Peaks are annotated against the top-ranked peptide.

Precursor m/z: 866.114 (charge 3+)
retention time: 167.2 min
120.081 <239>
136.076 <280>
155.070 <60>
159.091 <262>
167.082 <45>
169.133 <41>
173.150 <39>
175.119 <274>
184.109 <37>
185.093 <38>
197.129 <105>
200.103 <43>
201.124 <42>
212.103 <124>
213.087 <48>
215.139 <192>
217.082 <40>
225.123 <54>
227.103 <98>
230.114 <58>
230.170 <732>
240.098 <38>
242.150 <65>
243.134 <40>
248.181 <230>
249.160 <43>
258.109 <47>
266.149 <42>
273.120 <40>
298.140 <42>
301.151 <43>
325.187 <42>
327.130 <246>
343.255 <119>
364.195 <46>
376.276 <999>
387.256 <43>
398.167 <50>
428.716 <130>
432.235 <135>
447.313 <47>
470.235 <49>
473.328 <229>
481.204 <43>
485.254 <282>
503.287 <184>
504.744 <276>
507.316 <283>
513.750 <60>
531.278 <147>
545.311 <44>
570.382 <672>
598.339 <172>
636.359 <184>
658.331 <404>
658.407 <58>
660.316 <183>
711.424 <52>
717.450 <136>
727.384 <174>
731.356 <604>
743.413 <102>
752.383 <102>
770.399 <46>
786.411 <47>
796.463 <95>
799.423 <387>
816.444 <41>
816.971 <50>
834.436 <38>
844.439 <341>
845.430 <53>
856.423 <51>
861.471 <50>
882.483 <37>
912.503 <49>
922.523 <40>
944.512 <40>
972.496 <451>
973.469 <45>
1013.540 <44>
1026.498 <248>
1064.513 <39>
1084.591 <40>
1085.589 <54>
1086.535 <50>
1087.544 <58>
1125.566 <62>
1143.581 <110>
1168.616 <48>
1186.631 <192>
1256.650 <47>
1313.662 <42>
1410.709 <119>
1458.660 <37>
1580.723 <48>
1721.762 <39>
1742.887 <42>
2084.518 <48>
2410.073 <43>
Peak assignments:
136.076 → immonium Y
159.091 → immonium W
230.170 → tag ion
327.130 → internal-PND
376.276 → y1+
398.167 → internal-PNDA
503.287 → a2+
507.316 → y2+
531.278 → b2+
636.359 → y3+
660.316 → b3+
731.356 → b4+
799.423 → y4+
816.444 → a5+
844.439 → b5+
912.503 → y5+
972.496 → b6+
1084.591 → y7+
1085.589 → b7+
1168.616 → b8-H2O+
1186.631 → b8+
1313.662 → y9+
1410.709 → y10+
Sequences that fit:
1. (+229.16)-WDEALQLTPNDATLYEMK(+229.16) (firm)
Modifications: a TMT 6/10/11-plex tag on the N-terminus and a TMT 6/10/11-plex tag on K18 | Intensity explained: 45% | Bond coverage: 14 of 17 | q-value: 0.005 | Protein's organism: Homo sapiens | Precursor neutral mass: 2595.320 Da | Stretches of unproven order: W1-D2, N10-D11, A12-T13

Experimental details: Sample from Homo sapiens. Sample conditions: material: lung tissue; clinical group: never-smoker lung adenocarcinoma without EGFR or ALK alteration; extract: tryptic peptides, high-pH reversed-phase fraction, global proteome; fraction: 10. Protein digestion was performed with trypsin. Instrument = Q Exactive; fragmentation = HCD.